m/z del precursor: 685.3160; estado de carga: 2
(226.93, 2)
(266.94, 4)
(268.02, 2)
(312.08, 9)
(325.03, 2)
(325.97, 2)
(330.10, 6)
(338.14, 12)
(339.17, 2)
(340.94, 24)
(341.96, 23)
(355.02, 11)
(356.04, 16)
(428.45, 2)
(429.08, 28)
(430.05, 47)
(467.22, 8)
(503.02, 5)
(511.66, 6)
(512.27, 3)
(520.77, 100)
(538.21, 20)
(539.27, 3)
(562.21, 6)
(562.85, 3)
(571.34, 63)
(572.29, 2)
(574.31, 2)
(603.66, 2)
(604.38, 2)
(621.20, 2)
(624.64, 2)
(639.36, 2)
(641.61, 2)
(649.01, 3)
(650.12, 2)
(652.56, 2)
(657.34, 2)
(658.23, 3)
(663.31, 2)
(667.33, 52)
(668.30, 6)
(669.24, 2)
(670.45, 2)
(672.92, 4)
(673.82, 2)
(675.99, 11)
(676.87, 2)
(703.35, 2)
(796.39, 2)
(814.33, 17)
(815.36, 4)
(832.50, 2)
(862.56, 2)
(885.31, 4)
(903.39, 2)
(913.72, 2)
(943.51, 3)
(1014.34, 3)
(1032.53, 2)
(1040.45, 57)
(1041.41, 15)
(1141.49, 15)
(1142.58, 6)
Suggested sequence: EVTPEEFAEYR (85%); else EVTPEFEAEYR (15%)
PTMs: none
Molecular formula: C61H88N14O22
Calculated mass: 1368.6198 Da
Precursor mass error: -1.7 ppm
Intensity explained: 65%
Neutral mass: 1368.617 Da
Fragment assignments under the best match:
312.08: b3-H2O
330.10: b3
338.14: y2
467.22: y3
511.66: y8-H2O(2+)
520.77: y8(2+)
538.21: y4
539.27: y4 13C
562.21: y9-H2O(2+)
571.34: y9(2+)
657.34: a6
667.33: b6-H2O
675.99: prec-H2O(2+)
814.33: y6
815.36: y6 13C
885.31: b8-H2O
903.39: b8
943.51: y7
1014.34: b9-H2O
1040.45: y8
1041.41: y8 13C
1141.49: y9
1142.58: y9 13C

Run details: Digested with trypsin. These are CID spectra acquired on LTQ Orbitrap Velos. Fragment m/z values are accurate only to about 0.5.